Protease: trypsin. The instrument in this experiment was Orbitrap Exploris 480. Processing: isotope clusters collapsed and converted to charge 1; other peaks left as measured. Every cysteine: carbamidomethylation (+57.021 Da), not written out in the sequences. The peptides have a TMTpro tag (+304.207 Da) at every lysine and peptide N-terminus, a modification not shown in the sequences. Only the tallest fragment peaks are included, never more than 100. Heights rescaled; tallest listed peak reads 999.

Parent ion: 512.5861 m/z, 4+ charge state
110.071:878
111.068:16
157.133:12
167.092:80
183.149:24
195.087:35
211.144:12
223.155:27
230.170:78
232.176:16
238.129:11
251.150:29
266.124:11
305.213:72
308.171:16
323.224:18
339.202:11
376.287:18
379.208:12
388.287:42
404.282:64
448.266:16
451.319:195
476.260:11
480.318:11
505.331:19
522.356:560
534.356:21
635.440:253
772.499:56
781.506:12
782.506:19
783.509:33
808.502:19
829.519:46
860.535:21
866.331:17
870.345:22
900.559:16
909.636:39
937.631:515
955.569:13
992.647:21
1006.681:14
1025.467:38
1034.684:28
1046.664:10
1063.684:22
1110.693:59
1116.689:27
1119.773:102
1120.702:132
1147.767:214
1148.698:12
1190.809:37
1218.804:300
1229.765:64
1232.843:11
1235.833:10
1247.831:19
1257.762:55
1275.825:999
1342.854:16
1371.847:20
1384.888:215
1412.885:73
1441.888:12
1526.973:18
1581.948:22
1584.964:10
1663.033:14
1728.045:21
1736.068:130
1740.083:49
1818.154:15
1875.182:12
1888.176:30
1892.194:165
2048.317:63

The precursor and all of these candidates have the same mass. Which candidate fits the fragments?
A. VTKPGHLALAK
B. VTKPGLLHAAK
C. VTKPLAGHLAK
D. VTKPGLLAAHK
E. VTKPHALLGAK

Answer: C
Matched fragment ions of the b and y series: 9 for A, 7 for B, 15 for C, 6 for D and 7 for E.

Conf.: 99%
Peak identities:
y1	451.32
y2	522.36
y3	635.44
y4	772.50
y5	829.52
y6	900.56
y8	1110.69
b1	404.28
b2	505.33
b3	937.63
b4	1034.68
b5	1147.77
b6	1218.80
b7	1275.83
b8	1412.89
a1	376.29
a3	909.64
a5	1119.77
a6	1190.81
a7	1247.83
a8	1384.89
internal GH-CO	167.09
internal PL-CO	183.15
internal GH	195.09
internal PL	211.14
internal HL-CO	223.16
internal HL	251.15
internal AGH	266.12
internal GHL	308.17
internal PLAG	339.20
internal LAGH	379.21
internal PLAGH	476.26
internal TK	534.36
imm H	110.07
cleaved tag	305.21